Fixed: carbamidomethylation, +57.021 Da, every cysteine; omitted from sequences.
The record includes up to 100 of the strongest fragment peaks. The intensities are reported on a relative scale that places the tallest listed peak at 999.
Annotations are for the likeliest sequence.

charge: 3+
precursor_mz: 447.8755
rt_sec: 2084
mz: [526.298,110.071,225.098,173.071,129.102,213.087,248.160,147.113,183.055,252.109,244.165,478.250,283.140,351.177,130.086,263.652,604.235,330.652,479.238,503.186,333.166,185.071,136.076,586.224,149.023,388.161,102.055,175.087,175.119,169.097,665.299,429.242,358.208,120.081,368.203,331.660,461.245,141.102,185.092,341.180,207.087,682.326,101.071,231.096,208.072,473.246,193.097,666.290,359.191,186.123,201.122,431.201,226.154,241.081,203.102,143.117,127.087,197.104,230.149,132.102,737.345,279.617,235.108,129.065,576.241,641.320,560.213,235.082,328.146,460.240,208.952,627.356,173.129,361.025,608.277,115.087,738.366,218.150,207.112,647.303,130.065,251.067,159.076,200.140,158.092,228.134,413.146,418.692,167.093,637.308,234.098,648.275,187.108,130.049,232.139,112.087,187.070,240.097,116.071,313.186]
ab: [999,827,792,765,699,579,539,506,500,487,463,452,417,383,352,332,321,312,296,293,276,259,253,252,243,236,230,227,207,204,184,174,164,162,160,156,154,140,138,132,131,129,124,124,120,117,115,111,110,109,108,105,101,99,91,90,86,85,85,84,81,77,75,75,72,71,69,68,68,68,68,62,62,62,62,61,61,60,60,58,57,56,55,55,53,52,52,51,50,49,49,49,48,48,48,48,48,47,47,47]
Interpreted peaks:
y1 147.113
y2 244.165
y3 358.208
y4 429.242
y5 526.298
y5++ 263.652
y6 641.320
b2 225.098
b3 388.161
b4 503.186
b5 604.235
y1-H2O 129.102
y1-NH3 130.086
y2-H2O 226.154
y3-NH3 341.180
b2-H2O 207.087
b5-H2O 586.224
a2 197.104
a5 576.241
internal PAN 283.140
immonium H 110.071
immonium Y 136.076
Best hit: SHYDTPDPANPK - 99%
Mods: none
Monoisotopic mass: 1340.5997 Da
Precursor error: +3.7 ppm
Intensity explained: 41%
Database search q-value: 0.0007
Residues whose order the peaks leave open: S1-H2

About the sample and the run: Taxon: Chlorella vulgaris. Sample conditions: material: whole cells; treatment: spark discharge; extract: pellet; time: directly processed. The enzyme used for digestion was trypsin. The mass spectrometer used was Q Exactive, with HCD as the fragmentation method.